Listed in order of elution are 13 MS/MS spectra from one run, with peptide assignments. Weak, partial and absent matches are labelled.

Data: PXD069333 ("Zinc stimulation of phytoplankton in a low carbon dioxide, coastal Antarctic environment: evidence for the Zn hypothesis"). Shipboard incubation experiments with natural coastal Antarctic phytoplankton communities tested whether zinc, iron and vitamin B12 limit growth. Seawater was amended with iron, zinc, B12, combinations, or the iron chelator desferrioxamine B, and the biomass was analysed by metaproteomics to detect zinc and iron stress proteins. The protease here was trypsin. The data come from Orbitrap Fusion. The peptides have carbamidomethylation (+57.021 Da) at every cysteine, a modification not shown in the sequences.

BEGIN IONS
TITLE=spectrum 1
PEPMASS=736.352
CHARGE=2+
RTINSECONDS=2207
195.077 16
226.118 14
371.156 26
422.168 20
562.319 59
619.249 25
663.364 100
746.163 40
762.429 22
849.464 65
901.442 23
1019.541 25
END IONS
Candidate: ETGTSM(+15.99)SVTGTGSLK
Confidence in the match: highly likely, 90%
Alternative assignments: none
Annotation: 663.364 -> y7, 849.464 -> y9, 562.319 -> y6, 371.156 -> b4-H2O, 1019.541 -> y11-CH4SO, 762.429 -> y8

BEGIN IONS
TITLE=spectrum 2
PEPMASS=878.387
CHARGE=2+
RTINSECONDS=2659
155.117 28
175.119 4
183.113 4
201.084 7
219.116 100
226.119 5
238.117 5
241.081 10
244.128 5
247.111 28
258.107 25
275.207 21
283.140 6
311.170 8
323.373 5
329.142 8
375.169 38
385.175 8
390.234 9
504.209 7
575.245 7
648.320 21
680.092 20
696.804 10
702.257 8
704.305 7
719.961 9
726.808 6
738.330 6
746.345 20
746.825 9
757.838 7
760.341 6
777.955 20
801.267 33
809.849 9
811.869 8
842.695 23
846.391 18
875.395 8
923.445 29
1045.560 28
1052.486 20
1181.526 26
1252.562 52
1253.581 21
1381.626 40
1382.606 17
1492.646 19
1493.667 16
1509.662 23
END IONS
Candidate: M(+15.99)VQEAEEFQEEDKK
Confidence in the match: highly likely, 90%
Alternative assignments: none
Annotation: 219.116 -> a2, 1252.562 -> y10, 375.169 -> b3, 923.445 -> y7, 247.111 -> b2, 1181.526 -> y9, 258.107 -> int(QE), 1509.662 -> y12, 275.207 -> y2, 648.320 -> y5, 1052.486 -> y8, 1492.646 -> y12-NH3, 846.391 -> prec-CH4SO++, 746.825 -> y12-NH3++, 390.234 -> y3, 311.170 -> b3-CH4SO, 329.142 -> int(QEA), 575.245 -> b5, 504.209 -> b4, 201.084 -> int(EA), 244.128 -> int(DK), 183.113 -> b2-CH4SO

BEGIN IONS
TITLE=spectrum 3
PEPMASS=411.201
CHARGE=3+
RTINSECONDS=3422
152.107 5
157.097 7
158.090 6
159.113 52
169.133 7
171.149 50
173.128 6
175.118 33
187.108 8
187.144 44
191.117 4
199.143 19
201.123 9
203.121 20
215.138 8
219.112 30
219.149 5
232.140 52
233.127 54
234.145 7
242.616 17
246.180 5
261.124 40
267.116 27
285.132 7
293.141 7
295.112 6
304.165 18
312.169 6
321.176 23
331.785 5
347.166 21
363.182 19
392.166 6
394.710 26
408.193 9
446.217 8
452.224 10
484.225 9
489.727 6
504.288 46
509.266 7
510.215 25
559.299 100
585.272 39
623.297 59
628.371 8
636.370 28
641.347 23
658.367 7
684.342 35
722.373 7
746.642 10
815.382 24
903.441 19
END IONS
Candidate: GVPYMVTHDGR
Confidence in the match: almost certain, 99%
Alternative assignments: none
Annotation: 232.140 -> y2, 585.272 -> y5, 684.342 -> y6, 175.118 -> y1, 815.382 -> y7, 347.166 -> y3, 242.616 -> y4++, 484.225 -> y4, 408.193 -> y7++, 157.097 -> b2, 293.141 -> y5++, 392.166 -> int(PYM), 158.090 -> y1-NH3, 489.727 -> y8++

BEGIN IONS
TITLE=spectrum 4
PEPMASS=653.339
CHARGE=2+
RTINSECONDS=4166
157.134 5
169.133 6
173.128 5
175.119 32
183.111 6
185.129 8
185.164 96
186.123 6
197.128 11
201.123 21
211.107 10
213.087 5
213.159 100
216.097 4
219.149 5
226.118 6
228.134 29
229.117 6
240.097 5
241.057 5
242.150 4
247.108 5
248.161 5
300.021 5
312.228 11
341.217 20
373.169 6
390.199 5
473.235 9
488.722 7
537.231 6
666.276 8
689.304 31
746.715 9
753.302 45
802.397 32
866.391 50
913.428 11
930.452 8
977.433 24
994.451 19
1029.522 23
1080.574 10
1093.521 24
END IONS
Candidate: VLVQLSEM(+15.99)QDK
Confidence in the match: almost certain, 99%
Alternative assignments: none
Annotation: 213.159 -> b2, 185.164 -> a2, 866.391 -> y7, 753.302 -> y6, 802.397 -> y7-CH4SO, 228.134 -> int(VQ), 1093.521 -> y9, 977.433 -> y8-NH3, 1029.522 -> y9-CH4SO, 201.123 -> int(LS), 341.217 -> int(LVQ), 994.451 -> y8, 312.228 -> b3, 473.235 -> y4-CH4SO, 930.452 -> y8-CH4SO, 666.276 -> y5, 488.722 -> y8-H2O++, 537.231 -> y4, 183.111 -> int(LS-H2O), 373.169 -> y3-NH3, 390.199 -> y3, 173.128 -> int(LS-CO), 242.150 -> int(QL)

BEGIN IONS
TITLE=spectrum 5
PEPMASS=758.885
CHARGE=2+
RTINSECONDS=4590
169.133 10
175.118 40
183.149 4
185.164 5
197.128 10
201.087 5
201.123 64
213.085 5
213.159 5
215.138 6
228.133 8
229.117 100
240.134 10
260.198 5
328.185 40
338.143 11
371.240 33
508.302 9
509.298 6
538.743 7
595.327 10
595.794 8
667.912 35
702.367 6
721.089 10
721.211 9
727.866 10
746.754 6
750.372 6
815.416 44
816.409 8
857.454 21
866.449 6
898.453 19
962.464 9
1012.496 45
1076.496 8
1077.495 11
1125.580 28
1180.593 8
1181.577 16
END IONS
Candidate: DLVLNM(+15.99)GYSHPVR
Confidence in the match: almost certain, 99%
Alternative assignments: none
Annotation: 229.117 -> b2, 201.123 -> a2, 1012.496 -> y9-CH4SO, 815.416 -> y7, 175.118 -> y1, 328.185 -> b3, 371.240 -> y3, 1125.580 -> y10-CH4SO, 898.453 -> y8-CH4SO, 1077.495 -> y9 M+1, 169.133 -> int(PV-CO), 595.327 -> y5, 197.128 -> int(PV), 962.464 -> y8, 508.302 -> y4, 228.133 -> int(LN), 1076.496 -> y9, 538.743 -> y9++, 750.372 -> prec-NH3++, 213.159 -> int(LV), 185.164 -> int(LV-CO)

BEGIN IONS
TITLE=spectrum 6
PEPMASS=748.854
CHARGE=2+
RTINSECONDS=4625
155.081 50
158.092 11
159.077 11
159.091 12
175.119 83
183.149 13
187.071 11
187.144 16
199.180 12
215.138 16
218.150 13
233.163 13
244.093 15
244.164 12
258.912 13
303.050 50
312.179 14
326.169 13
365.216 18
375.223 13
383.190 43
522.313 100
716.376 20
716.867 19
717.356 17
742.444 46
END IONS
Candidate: GPIDMAQM(+15.99)DPIHR
Confidence in the match: about even, 45%
Alternative assignments: GPIDM(+15.99)AQMDPIHR - about even, 45%
These differ only in where the modification sits.
Annotation (top candidate): 522.313 -> y4, 175.119 -> y1, 155.081 -> b2, 383.190 -> b4, 312.179 -> y2, 326.169 -> int(PID), 158.092 -> y1-NH3

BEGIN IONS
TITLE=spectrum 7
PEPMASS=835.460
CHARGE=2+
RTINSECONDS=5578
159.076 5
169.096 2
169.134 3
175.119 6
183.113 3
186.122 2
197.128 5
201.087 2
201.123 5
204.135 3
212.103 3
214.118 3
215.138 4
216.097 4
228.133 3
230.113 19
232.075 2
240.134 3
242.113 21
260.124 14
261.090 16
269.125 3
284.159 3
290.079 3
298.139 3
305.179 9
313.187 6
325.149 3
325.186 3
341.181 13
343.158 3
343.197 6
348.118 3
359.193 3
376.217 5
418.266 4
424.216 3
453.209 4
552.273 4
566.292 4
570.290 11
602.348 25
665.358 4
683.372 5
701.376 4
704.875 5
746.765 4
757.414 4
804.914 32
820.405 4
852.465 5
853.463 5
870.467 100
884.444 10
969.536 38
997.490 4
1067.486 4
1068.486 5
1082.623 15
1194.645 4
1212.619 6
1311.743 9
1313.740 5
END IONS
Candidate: TGTVTQIVPGNPSLGTK
Confidence in the match: almost certain, 98%
Alternative assignments: none
Annotation: 870.467 -> y9, 969.536 -> y10, 602.348 -> y6, 242.113 -> b3-H2O, 230.113 -> int(TQ), 1082.623 -> y11, 260.124 -> b3, 341.181 -> b4-H2O, 570.290 -> b6-H2O, 1311.743 -> y13, 305.179 -> y3, 343.197 -> int(TQI), 683.372 -> b7-H2O, 853.463 -> y9-H2O M+1, 159.076 -> b2, 852.465 -> y9-H2O, 201.123 -> int(TV), 197.128 -> int(VP), 453.209 -> int(PGNPS), 566.292 -> int(PGNPSL), 701.376 -> b7, 418.266 -> y4, 169.134 -> int(VP-CO), 325.186 -> int(TQI-H2O), 359.193 -> b4, 269.125 -> int(PGN), 212.103 -> int(NP), 183.113 -> int(TV-H2O)

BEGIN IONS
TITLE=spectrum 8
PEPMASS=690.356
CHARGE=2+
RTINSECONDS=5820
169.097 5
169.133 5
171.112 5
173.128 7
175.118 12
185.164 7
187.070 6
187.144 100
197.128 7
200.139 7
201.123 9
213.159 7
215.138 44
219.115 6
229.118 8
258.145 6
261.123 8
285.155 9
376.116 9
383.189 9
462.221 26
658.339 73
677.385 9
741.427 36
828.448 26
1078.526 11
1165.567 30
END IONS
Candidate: TLSSYGLPVADEK
Confidence in the match: highly likely, 90%
Alternative assignments: none
Annotation: 187.144 -> a2, 658.339 -> y6, 215.138 -> b2, 1165.567 -> y11, 462.221 -> y4, 828.448 -> y8, 1078.526 -> y10, 201.123 -> int(LS), 383.189 -> int(PVAD), 173.128 -> int(LS-CO), 197.128 -> b2-H2O, 258.145 -> y2-H2O, 187.070 -> int(AD), 171.112 -> int(GL)

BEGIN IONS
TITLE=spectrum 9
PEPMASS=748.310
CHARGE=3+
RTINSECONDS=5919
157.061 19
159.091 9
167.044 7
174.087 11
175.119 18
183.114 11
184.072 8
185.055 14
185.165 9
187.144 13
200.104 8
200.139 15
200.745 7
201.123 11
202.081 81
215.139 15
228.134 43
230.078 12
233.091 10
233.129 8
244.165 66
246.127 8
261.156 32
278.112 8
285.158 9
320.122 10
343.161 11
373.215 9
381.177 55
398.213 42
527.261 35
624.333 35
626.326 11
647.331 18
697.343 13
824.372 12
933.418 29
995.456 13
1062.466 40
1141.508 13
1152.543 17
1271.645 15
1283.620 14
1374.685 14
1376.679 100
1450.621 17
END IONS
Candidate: SNYNDAQDCIEFCVEHNK
Confidence in the match: highly likely, 90%
Alternative assignments: none
Annotation: 202.081 -> b2, 398.213 -> y3, 1062.466 -> y8, 527.261 -> y4, 261.156 -> y2, 933.418 -> y7, 1450.621 -> y11, 185.055 -> b2-NH3, 626.326 -> y5, 174.087 -> a2, 184.072 -> b2-H2O

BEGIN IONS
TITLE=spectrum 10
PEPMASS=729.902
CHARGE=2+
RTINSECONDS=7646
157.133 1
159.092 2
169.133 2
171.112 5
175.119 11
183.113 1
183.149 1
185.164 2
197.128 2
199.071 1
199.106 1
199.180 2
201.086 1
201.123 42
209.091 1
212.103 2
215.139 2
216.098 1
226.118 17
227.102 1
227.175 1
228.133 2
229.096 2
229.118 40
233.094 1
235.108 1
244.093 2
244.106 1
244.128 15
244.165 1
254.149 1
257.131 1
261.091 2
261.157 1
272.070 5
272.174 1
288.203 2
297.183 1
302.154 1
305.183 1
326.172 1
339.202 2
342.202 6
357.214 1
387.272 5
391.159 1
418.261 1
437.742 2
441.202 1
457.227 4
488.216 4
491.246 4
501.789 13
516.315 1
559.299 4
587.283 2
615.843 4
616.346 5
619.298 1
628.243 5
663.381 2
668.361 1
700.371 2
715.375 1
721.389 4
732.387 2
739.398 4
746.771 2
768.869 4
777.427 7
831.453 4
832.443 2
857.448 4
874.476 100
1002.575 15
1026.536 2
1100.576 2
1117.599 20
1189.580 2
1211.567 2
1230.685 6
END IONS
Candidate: DLLDKPNFEVIR
Confidence in the match: almost certain, 99%
Alternative assignments: none
Annotation: 874.476 -> y7, 201.123 -> a2, 229.118 -> b2, 1117.599 -> y9, 244.128 -> int(DK), 1002.575 -> y8, 501.789 -> y8++, 175.119 -> y1, 777.427 -> y6, 1230.685 -> y10, 342.202 -> b3, 387.272 -> y3, 616.346 -> y10++ M+1, 559.299 -> y9++, 457.227 -> b4, 721.389 -> prec-NH3++, 488.216 -> int(PNFE), 615.843 -> y10++, 857.448 -> y7-NH3, 212.103 -> int(PN), 587.283 -> int(PNFEV), 437.742 -> y7++, 199.180 -> int(LL-CO), 288.203 -> y2, 1100.576 -> y9-NH3, 663.381 -> y5, 516.315 -> y4, 357.214 -> int(LDK), 391.159 -> int(NFE), 227.175 -> int(LL)

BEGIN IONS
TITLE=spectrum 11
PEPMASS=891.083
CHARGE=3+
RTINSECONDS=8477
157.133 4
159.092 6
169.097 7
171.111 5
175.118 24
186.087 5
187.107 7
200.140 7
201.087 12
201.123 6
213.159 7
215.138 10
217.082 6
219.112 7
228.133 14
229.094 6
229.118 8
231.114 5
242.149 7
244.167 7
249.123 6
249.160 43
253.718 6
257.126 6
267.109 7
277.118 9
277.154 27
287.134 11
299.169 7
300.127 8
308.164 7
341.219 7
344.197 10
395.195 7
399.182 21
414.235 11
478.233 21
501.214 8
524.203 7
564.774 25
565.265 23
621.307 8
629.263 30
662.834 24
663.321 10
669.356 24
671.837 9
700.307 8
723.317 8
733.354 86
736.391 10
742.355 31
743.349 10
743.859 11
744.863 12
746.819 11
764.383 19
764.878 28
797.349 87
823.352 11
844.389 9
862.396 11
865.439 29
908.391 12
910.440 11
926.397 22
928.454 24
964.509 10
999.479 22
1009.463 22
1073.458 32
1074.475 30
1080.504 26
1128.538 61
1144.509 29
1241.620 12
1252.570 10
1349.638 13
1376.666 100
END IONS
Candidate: AYHEQLSVAEITNATFEPASMM(+15.99)SK
Confidence in the match: about even, 45%
Alternative assignments: AYHEQLSVAEITNATFEPASM(+15.99)MSK - about even, 45%
These differ only in where the modification sits.
Annotation (top candidate): 1128.538 -> b10, 742.355 -> b6, 629.263 -> b5, 1144.509 -> y10, 1080.504 -> b20++, 564.774 -> b10++, 662.834 -> b12-H2O++, 928.454 -> b8, 999.479 -> b9, 764.383 -> b14++, 1241.620 -> b11, 910.440 -> b8-H2O, 287.134 -> int(TNA), 663.321 -> b12-NH3++, 671.837 -> b12++, 501.214 -> b4, 300.127 -> y5++, 621.307 -> b11++

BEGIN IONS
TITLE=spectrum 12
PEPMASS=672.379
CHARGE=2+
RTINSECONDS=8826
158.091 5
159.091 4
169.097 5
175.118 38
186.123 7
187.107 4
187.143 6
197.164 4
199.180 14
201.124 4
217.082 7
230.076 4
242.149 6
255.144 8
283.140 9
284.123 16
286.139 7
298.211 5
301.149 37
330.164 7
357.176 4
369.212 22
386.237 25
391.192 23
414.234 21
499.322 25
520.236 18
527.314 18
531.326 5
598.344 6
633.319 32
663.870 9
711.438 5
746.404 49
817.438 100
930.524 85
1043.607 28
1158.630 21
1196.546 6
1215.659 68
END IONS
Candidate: VSGGLLAILESER
Confidence in the match: almost certain, 99%
Alternative assignments: none
Annotation: 817.438 -> y7, 930.524 -> y8, 746.404 -> y6, 175.118 -> y1, 301.149 -> b4, 633.319 -> y5, 1043.607 -> y9, 499.322 -> a6, 386.237 -> a5, 391.192 -> y3, 414.234 -> b5, 520.236 -> y4, 527.314 -> b6, 663.870 -> prec-NH3++, 283.140 -> b4-H2O, 330.164 -> int(LES), 217.082 -> int(ES), 711.438 -> b8, 169.097 -> b2-H2O, 298.211 -> int(LLA), 158.091 -> y1-NH3, 187.107 -> b2

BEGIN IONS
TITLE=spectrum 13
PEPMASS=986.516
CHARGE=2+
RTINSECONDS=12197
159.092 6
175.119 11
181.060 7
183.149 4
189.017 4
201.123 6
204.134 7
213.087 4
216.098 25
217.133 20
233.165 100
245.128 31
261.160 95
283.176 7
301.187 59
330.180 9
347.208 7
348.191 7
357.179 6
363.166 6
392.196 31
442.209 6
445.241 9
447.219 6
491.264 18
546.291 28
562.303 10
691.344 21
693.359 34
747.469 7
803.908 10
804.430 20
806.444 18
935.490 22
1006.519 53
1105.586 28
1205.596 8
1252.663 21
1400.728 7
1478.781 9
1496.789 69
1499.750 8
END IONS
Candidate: FLSQPFFVAEIFTGSPGK
Confidence in the match: almost certain, 99%
Alternative assignments: none
Annotation: 233.165 -> a2, 261.160 -> b2, 1496.789 -> y14, 301.187 -> y3, 1006.519 -> y10, 693.359 -> y7, 245.128 -> int(PF), 392.196 -> int(PFF), 546.291 -> y6, 1105.586 -> y11, 216.098 -> int(SQ), 935.490 -> y9, 691.344 -> int(PFFVAE), 1252.663 -> y12, 217.133 -> int(PF-CO), 491.264 -> int(PFFV), 806.444 -> y8, 803.908 -> y15-H2O++, 562.303 -> int(PFFVA), 1478.781 -> y14-H2O, 330.180 -> b3-H2O, 445.241 -> y5, 348.191 -> b3, 204.134 -> y2, 283.176 -> y3-H2O, 201.123 -> int(LS)